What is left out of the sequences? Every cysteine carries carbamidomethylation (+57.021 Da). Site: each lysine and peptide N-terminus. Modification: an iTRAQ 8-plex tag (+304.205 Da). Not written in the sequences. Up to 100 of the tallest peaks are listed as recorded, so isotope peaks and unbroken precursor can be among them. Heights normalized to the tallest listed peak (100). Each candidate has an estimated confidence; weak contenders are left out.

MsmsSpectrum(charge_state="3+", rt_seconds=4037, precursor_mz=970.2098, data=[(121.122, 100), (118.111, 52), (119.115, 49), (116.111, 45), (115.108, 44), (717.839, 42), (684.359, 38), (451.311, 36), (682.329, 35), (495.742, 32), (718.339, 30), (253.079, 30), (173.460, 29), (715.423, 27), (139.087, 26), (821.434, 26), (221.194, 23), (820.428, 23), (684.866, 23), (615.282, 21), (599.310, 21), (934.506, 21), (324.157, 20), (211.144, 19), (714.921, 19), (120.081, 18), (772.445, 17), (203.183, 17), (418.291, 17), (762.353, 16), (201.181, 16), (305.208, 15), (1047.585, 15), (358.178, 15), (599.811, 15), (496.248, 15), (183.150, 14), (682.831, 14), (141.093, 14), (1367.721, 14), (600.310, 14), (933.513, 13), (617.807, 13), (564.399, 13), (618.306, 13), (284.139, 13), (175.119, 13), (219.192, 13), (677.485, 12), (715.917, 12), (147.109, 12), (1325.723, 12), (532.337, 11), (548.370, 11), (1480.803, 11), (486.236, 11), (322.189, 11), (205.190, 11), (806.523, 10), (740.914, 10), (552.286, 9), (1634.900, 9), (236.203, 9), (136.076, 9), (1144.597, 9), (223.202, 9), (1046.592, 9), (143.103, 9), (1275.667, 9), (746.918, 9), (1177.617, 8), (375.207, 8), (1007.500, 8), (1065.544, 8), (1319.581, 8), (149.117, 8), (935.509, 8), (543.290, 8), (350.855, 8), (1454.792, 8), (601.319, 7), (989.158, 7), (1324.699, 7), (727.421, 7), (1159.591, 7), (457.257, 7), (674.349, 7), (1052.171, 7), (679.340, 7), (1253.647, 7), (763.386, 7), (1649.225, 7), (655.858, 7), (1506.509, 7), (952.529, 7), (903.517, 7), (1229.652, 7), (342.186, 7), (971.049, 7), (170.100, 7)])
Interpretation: KDDDDLGIPPEIWELLK
Certainty: 75%
Not ruled out: nothing close
Observed mass: 2907.608 Da
Ion assignments:
y(1) +K: 451.31
y(2) +L: 564.40
y(3) +L: 677.49
y(4) +E: 806.52
y(9) 2+: 714.92
b(5) 2+: 599.31
b(6) 2+ +L: 655.86
b(7) +G: 1367.72
b(7) 2+: 684.36
b(8) +I: 1480.80
b(8) 2+: 740.91
b(16) 2+: 1229.65
b(4)-NH3: 1065.54
tag reporter: 115.11
tag reporter: 116.11
tag reporter: 118.11
tag reporter: 119.12
tag reporter: 121.12
b(5) 2+ M+1: 599.81
b(5) 2+ M+2: 600.31
b(7) 2+ M+1: 684.87
y(9) 2+ M+1: 715.42

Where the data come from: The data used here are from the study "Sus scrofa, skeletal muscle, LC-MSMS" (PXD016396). organism=Sus scrofa domesticus. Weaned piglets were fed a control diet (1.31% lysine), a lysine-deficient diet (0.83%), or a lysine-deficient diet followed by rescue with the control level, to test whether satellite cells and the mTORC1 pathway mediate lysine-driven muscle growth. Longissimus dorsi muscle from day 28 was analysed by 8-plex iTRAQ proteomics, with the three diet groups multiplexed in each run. The sample: run type: fraction series; strain: Duroc x Landrace x Large White crossbred; material: longissimus dorsi skeletal muscle; multiplexed diets: control (1.31% lysine), lysine deficiency (0.83% lysine), lysine rescue, pooled reference; fraction: 14. Digest: trypsin. The spectra come from Orbitrap Fusion, and fragmentation was by HCD.